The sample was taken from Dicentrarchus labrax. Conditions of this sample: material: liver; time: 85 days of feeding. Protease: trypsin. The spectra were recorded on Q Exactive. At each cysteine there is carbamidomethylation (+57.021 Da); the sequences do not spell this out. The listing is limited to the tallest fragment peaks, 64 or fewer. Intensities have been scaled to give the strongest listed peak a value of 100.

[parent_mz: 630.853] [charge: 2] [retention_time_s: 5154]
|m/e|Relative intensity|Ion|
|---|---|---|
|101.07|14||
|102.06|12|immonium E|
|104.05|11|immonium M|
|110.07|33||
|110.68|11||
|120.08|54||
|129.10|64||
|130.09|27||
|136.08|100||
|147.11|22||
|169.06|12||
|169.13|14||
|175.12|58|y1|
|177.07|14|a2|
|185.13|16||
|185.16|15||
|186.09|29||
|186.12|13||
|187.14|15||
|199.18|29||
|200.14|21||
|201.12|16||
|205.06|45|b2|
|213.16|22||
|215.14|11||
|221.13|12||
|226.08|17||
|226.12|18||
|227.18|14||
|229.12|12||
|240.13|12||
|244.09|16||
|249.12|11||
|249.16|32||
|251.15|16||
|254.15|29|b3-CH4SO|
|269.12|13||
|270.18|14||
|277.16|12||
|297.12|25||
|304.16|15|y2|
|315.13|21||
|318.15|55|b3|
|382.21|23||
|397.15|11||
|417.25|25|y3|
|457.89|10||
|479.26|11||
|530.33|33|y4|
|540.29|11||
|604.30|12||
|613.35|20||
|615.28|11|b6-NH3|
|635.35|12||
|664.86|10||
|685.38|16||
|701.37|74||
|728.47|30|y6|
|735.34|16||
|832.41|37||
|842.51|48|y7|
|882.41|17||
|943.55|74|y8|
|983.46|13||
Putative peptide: M[Oxidation]GLTNVVLLER
Probability correct: 0.99
Intensity explained: 30%
Cleavages seen: 8 of 10
From protein: Sarcosine dehydrogenase, mitochondrial (sardh, A0A8C4NZ72)
Organism: Dicentrarchus labrax
Measured neutral mass: 1259.691 Da
Order taken from the database: M1-G2